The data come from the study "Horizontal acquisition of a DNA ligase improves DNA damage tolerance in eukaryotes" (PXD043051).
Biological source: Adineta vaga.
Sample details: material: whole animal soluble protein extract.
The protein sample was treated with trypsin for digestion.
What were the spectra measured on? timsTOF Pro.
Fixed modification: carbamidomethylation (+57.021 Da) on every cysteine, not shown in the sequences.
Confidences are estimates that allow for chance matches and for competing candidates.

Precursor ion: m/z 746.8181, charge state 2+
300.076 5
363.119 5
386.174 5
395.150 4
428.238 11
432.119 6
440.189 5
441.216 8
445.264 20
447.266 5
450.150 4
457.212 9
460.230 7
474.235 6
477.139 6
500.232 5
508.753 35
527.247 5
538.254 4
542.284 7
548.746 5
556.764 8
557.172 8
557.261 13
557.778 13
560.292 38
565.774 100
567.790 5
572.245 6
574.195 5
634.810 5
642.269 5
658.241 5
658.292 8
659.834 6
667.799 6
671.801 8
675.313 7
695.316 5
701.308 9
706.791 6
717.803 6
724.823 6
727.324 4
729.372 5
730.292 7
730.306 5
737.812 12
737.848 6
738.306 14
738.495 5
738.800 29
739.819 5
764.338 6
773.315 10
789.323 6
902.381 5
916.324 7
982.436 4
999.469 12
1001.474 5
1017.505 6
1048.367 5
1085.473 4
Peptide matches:
* CSDNPIMDDNRR [0.99]
Modified residues: only the fixed ones
Elemental formula: C56H93N21O23S2
Calculated monoisotopic mass: 1491.6195 Da
Error: +1.5 ppm
Matched intensity: 55%
Cleavages seen: 6 of 11
Order not fixed by the main ion series: C1-D3, I6-M7, N10-R12
Peak annotations:
428.24: y(3)-NH3
445.26: y(3)
457.21: int. PIMD
460.23: y(7)++
477.14: b(4)
508.75: y(8)++
542.28: y(4)-H2O
556.76: y(9)-H2O++
557.17: b(5)-NH3
557.26: y(9)-NH3++
560.29: y(4)
565.77: y(9)++
574.20: b(5)
658.29: y(5)-NH3
675.31: y(5)
737.81: prec-H2O++
738.31: prec-NH3++
916.32: b(8)-NH3
999.47: y(8)-NH3
1048.37: b(9)